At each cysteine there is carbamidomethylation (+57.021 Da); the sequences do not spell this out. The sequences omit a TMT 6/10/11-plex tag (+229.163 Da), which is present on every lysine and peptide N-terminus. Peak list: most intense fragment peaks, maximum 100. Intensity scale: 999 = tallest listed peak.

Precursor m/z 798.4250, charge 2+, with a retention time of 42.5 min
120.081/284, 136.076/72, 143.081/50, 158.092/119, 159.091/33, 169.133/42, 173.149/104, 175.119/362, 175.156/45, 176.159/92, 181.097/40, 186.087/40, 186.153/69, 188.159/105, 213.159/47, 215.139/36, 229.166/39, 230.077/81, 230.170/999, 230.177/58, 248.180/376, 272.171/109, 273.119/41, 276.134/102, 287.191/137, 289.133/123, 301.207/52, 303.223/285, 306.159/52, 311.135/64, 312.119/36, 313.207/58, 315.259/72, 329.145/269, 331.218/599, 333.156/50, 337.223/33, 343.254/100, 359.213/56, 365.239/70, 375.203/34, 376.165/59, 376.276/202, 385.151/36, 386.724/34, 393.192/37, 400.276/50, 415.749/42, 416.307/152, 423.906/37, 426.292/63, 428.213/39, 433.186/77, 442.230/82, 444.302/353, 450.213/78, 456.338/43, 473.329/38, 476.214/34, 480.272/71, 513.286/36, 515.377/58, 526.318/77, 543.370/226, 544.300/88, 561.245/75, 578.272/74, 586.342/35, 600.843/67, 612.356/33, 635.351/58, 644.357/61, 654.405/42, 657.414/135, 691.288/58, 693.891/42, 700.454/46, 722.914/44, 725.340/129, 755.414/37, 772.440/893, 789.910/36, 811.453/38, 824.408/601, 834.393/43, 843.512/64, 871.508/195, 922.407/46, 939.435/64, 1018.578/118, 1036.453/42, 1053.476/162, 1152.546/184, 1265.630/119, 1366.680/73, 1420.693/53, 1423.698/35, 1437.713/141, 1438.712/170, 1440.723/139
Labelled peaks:
- 175.12: y1
- 306.16: y2
- 393.19: y3
- 450.21: y4
- 578.27: y5
- 725.34: y6
- 824.41: y7
- 939.44: y8
- 1053.48: y9
- 1152.55: y10
- 1265.63: y11
- 331.22: b1
- 444.30: b2
- 543.37: b3
- 657.41: b4
- 772.44: b5
- 871.51: b6
- 1018.58: b7
- 158.09: y1-NH3
- 289.13: y2-NH3
- 376.17: y3-NH3
- 433.19: y4-NH3
- 561.25: y5-NH3
- 922.41: y8-NH3
- 1036.45: y9-NH3
- 426.29: b2-H2O
- 755.41: b5-NH3
- 303.22: a1
- 416.31: a2
- 515.38: a3
- 843.51: a6
- 789.91: p-NH3²⁺
- 186.09: int QG
- 213.16: int IV
- 230.08: int ND
- 273.12: int QGS
- 276.13: int FQ
- 329.15: int VND
- 333.16: int FQG
- 375.20: int VFQ
- 428.21: int VNDV
- 442.23: int IVND
- 476.21: int NDVF
- 120.08: immonium F
- 230.17: whole tag
Suggested sequence: TIVNDVFQGSMR, probability 99%
Modifications: only the fixed ones | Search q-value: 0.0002 | Order not fixed by the main ion series: none

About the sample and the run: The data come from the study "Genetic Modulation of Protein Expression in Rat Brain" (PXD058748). Sample: Rattus norvegicus. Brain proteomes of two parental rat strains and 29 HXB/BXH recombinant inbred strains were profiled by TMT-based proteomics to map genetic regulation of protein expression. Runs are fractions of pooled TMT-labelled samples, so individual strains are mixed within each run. Sample details: material: whole brain. Proteins were digested with trypsin. The fragmentation method was HCD, and the measurements were made on Orbitrap Fusion.